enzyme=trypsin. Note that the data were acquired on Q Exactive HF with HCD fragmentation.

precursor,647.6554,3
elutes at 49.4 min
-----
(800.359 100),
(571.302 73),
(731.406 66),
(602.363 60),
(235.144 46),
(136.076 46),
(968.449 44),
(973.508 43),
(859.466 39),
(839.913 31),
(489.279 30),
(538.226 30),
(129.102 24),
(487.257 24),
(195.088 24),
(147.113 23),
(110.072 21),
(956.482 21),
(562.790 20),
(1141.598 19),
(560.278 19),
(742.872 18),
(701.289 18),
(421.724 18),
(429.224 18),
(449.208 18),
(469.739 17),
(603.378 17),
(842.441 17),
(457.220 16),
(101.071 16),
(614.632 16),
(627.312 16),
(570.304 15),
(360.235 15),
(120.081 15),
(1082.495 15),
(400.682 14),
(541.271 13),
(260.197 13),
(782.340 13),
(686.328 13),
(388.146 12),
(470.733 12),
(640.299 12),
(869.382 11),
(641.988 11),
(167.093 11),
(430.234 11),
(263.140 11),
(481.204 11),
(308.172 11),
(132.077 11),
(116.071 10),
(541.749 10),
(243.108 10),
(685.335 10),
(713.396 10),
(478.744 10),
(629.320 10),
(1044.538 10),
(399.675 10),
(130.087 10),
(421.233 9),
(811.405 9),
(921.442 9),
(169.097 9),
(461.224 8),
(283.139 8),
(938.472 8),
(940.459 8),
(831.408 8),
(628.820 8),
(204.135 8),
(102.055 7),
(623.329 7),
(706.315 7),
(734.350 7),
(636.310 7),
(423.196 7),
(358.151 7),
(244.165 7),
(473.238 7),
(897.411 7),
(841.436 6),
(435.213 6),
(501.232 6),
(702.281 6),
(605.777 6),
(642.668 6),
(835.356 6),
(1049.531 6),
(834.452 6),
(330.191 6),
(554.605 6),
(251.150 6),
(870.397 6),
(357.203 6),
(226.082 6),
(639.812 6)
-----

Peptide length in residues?
Peptide length = 17 residues.

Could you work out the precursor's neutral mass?
By the relation M = (m/z − 1.00728) × 3, M is 1939.944 Da.

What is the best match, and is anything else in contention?
VYGHLDDPANQEIERGK
Conf.: very strong

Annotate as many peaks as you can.
101.071: imm Q; 102.055: imm E; 110.072: imm H; 129.102: y1-H2O; 130.087: y1-NH3; 136.076: imm Y; 147.113: y1; 167.093: internal GH-CO; 169.097: internal PA; 195.088: internal GH; 204.135: y2; 235.144: a2; 243.108: internal NQ; 251.150: internal HL; 263.140: b2; 283.139: internal PAN; 308.172: internal GHL; 357.203: y6-H2O 2+; 358.151: internal YGH; 360.235: y3; 400.682: b7 2+; 421.233: y7-H2O 2+; 421.724: y7-NH3 2+; 423.196: internal GHLD; 429.224: a4; 430.234: y7 2+; 449.208: b8 2+; 457.220: b4; 478.744: y8-NH3 2+; 481.204: internal HLDD; 487.257: y8 2+; 489.279: y4; 541.271: y14 3+; 541.749: b10 2+; 560.278: y15 3+; 562.790: y10-NH3 2+; 570.304: b5; 571.302: y10 2+; 602.363: y5; 605.777: b11 2+; 614.632: y16 3+; 628.820: y11 2+; 629.320: y11 2+ 13C; 685.335: b6; 686.328: y12 2+; 713.396: y6-H2O; 731.406: y6; 742.872: y13 2+; 782.340: b7-H2O; 800.359: b7; 811.405: y14 2+; 839.913: y15 2+; 842.441: y7-NH3; 859.466: y7; 897.411: b8; 921.442: y16 2+; 940.459: a9; 956.482: y8-NH3; 968.449: b9; 973.508: y8; 1044.538: y9; 1082.495: b10; 1141.598: y10